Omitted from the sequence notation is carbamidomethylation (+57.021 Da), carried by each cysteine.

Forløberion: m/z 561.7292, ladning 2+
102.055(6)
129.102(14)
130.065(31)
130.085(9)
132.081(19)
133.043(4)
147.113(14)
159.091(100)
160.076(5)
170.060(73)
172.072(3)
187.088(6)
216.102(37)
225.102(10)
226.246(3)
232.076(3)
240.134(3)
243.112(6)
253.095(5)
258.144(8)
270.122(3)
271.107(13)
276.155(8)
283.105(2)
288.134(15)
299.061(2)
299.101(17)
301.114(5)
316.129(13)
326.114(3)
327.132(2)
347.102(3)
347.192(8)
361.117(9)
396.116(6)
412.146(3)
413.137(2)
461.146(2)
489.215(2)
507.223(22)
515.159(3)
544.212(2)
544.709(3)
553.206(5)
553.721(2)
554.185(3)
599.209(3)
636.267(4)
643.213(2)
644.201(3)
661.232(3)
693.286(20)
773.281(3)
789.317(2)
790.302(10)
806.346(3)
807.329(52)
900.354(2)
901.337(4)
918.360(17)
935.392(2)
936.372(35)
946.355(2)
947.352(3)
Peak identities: 147.113 (y1 +K); 276.155 (y2 +Q[Deamidated]); 347.192 (y3 +A); 507.223 (y4 +C); 636.267 (y5 +E); 693.286 (y6 +G); 807.329 (y7 +N); 936.372 (y8 +E); 316.129 (b2 +WE); 129.102 (y1-H2O); 130.085 (y1-NH3); 258.144 (y2-H2O); 489.215 (y4-H2O); 789.317 (y7-H2O); 790.302 (y7-NH3); 918.360 (y8-H2O); 599.209 (b5-NH3); 288.134 (a2); 172.072 (internal NG); 232.076 (internal CA); 283.105 (internal ENG-H2O); 301.114 (internal ENG); 347.102 (internal GEC); 361.117 (internal ECA); 461.146 (internal NGEC); 102.055 (imm E); 133.043 (imm C(cam)); 159.091 (imm W)
Possible sequences:
1) WENGECAQ[Deamidated]K (prob. 0.99)
Modified residues: deamidation on Q8; Calculated monoisotopic mass: 1121.4448 Da; Precursor error: -0.8 ppm; Share of listed intensity explained: 57%; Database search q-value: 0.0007; Protein: Beta-lactoglobulin (LGB, P02754); Protein positions: 77-85; Observed mass: 1121.444 Da

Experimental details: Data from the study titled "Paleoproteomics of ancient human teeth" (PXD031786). Sample from Homo sapiens. Sample conditions: material: ancient tooth. Digested with trypsin. Instrument: Orbitrap Exploris 480.